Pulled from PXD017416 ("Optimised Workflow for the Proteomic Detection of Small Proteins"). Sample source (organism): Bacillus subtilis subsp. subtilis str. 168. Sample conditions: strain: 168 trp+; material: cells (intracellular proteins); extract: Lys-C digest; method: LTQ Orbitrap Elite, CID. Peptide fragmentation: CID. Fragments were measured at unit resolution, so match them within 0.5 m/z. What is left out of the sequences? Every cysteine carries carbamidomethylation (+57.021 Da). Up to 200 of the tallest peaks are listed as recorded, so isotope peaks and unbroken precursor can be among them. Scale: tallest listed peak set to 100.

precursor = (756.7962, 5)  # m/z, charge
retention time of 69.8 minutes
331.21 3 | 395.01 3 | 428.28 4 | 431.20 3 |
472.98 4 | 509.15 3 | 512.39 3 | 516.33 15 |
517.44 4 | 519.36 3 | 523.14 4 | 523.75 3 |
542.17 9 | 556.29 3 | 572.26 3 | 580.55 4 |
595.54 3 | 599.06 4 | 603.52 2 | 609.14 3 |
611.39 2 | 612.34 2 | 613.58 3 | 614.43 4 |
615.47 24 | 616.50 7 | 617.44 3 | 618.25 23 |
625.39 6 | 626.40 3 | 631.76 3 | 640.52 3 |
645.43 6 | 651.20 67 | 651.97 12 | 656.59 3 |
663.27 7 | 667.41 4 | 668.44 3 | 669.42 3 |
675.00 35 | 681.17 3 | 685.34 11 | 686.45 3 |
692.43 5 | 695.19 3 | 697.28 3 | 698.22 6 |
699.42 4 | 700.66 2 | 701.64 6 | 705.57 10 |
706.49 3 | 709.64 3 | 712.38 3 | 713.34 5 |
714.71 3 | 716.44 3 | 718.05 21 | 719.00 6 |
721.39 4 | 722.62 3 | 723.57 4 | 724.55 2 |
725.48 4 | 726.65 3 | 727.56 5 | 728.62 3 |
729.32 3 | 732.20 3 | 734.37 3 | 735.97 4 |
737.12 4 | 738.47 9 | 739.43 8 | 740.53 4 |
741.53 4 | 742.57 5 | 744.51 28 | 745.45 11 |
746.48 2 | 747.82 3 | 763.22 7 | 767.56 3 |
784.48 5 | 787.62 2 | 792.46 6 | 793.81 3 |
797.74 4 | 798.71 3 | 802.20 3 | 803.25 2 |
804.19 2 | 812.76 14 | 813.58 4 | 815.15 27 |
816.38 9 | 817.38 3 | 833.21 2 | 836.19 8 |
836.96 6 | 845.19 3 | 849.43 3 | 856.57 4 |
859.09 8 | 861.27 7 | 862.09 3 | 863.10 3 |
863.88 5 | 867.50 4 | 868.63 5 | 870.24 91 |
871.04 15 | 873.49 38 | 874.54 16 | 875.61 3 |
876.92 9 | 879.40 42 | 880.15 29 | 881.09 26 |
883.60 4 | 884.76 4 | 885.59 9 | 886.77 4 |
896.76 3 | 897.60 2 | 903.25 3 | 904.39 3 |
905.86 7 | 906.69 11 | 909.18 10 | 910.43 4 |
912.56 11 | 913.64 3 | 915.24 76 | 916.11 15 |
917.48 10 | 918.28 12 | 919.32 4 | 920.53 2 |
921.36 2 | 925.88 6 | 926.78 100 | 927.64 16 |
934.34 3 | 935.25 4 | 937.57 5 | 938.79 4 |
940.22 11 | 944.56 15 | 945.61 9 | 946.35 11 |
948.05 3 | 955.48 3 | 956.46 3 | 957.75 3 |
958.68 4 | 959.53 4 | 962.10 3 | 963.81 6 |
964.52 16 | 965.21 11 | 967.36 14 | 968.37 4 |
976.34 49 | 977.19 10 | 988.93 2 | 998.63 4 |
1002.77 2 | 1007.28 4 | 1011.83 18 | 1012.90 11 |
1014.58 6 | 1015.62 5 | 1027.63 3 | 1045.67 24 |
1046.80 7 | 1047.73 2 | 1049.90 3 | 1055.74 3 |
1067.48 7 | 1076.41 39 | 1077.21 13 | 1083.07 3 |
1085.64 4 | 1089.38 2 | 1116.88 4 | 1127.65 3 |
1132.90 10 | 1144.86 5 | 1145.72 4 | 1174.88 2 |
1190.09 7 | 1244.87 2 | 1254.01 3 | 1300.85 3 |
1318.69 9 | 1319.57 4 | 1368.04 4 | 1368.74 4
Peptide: LN(deam)GGAM(ox)RVPTPN(deam)VSLVDLVAELNQEVTAEEVNAALK
Estimated confidence: 80%
Other possibilities: something unlisted (prob. 20%)
Precursor neutral mass: 3778.945 Da
Identified fragments: {"516.33": "y5", "615.47": "y6", "744.51": "y7", "873.49": "y8", "944.56": "y9", "1045.67": "y10", "815.15": "y15++", "879.40": "y16++", "915.24": "y17++", "964.52": "y18++", "1014.58": "b10", "926.78": "b18++", "976.34": "b19++", "1076.41": "b21++", "1318.69": "b25++", "517.44": "y5 isotope", "616.50": "y6 isotope", "745.45": "y7 isotope", "874.54": "y8 isotope", "945.61": "y9 isotope", "1046.80": "y10 isotope"}